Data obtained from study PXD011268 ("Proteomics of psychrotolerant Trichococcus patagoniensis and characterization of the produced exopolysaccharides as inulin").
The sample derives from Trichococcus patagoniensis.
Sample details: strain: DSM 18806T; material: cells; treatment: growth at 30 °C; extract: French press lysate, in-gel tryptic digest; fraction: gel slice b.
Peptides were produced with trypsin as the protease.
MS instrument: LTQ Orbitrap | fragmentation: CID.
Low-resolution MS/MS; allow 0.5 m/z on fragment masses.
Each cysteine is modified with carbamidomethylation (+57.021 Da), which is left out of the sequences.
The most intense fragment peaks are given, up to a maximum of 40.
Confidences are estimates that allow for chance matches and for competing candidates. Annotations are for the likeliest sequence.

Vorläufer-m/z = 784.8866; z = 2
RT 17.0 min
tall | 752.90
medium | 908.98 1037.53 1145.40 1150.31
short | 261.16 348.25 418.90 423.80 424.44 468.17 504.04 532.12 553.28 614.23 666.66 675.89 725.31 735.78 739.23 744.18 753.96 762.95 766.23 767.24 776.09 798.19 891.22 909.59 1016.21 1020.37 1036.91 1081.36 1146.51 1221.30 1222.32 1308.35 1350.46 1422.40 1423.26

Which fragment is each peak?
y2 (261.16); b4 (418.90); y3 (423.80); a5 (504.04); b5 (532.12); y11-H2O²⁺ (666.66); y11²⁺ (675.89); y7-H2O (891.22); y7 (908.98); b9 (1016.21); y8-NH3 (1020.37); y8 (1037.53); b10 (1145.40); b10 13C (1146.51); y9 (1150.31); y10 (1221.30); y10 13C (1222.32); b11 (1308.35); y11 (1350.46); b12 (1422.40); b12 13C (1423.26)

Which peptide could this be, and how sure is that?
- M[Oxidation]AEAIKENIEYNK: confident, 99%

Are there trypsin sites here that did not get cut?
Cleavage did not occur after K6; the total is 1.

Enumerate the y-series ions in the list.
y2, y3, y7, y8, y9, y10 and y11.

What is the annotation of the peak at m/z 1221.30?
The ion y10 gives the peak at m/z 1221.30; it corresponds to the last 10 residues (AIKENIEYNK), charge 1+.

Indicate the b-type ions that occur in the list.
b4, b5, b9, b10, b11 and b12.